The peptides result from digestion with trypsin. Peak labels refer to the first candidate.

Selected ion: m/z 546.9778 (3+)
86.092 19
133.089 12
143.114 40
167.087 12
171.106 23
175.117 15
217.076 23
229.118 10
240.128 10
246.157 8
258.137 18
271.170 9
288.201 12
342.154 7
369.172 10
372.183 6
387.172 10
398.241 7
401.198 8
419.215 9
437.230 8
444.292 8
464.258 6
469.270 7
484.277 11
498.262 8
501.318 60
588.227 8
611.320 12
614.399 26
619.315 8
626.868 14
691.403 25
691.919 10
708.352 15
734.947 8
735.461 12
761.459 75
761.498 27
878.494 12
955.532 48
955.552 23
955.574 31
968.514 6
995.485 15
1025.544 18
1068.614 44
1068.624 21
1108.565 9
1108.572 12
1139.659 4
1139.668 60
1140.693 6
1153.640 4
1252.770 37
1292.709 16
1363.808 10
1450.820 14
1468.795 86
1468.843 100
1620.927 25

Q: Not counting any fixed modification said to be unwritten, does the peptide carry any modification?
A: Yes, it is modified: carbamidomethylation on H8.

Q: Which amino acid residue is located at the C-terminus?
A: It is arginine (R).

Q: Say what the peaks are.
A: 175.117 = y1+, 288.201 = y2+, 444.292 = y4+, 501.318 = y5+, 614.399 = y6+, 761.459 = y7+, 955.552 = y8+, 1068.624 = y9+, 1139.668 = y10+, 1252.770 = y11+, 626.868 = y11++, 691.403 = y12++, 1468.843 = y13+, 1025.544 = b9+, 1363.808 = y12-H2O+, 1450.820 = y13-H2O+, 369.172 = b4-H2O+, 342.154 = int(H[Carbamidomethyl]F)

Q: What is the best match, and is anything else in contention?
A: GLSELALH[Carbamidomethyl]FLGGVLR
Probability: 90%

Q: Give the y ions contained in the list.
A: y1, y2, y4, y5, y6, y7, y8, y9, y10, y11, y12 and y13.

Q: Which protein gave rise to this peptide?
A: Glutamine synthetase (glnA, A0A2T6RRA6, Helicobacter pylori), residues 299 to 313; it is shared, with other genes numbering 8.